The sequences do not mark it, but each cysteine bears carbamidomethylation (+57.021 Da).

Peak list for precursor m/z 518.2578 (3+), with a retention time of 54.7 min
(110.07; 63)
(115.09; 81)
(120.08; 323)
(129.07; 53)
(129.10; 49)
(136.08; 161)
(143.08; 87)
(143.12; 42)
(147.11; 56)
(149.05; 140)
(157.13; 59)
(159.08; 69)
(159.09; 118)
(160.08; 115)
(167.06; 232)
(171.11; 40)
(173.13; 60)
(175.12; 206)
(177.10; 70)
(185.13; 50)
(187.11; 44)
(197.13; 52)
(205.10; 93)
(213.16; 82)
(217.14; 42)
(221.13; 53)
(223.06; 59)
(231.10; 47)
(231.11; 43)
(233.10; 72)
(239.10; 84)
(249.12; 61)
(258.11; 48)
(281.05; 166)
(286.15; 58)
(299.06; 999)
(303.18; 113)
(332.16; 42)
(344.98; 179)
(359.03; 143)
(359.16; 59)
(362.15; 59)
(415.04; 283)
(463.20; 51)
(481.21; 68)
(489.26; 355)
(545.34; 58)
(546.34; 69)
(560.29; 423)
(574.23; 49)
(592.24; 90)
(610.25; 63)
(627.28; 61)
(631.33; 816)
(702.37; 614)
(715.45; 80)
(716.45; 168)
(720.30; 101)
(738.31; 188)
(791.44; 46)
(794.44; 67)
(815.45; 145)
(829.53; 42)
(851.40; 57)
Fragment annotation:
y1 +R	175.12
y2 +Q	303.18
y3 +W	489.26
y4 +A	560.29
y5 +A	631.33
y6 +A	702.37
y7 +L	815.45
b2 +MT	233.10
b4 +FT	481.21
b5 +E	610.25
b6 +Q	738.31
b7 +L	851.40
y2-NH3	286.15
b3-H2O	362.15
b4-H2O	463.20
b5-H2O	592.24
b6-H2O	720.30
a2	205.10
int AA-CO	115.09
int AA	143.08
int LA-CO	157.13
int LA	185.13
int TF-CO	221.13
int TE	231.10
int TF-H2O	231.11
int TF	249.12
int EQ	258.11
int TEQ	359.16
imm. F	120.08
imm. W	159.09
Best match: MTFTEQLAAAWQR
Reliability: 99%
Formula: C69H105N19O20S | Calculated monoisotopic mass: 1551.7504 Da | Matched intensity: 54% | Bonds covered: 10 of 12

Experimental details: Sample organism: Cupriavidus necator H16. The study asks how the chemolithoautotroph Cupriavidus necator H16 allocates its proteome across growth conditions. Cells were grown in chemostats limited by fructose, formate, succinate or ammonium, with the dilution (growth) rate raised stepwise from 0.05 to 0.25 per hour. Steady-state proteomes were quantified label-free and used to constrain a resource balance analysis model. Experimental condition: strain: H16 (DSM 428); genome: GCA_000009285.2; material: whole cells; setting: chemostat steady state; medium: minimal medium, ammonium limitation (fructose carbon source); dilution rate: 0.25 per hour. The protein sample was treated with trypsin for digestion. The instrument was Q Exactive HF, and the fragmentation method was HCD.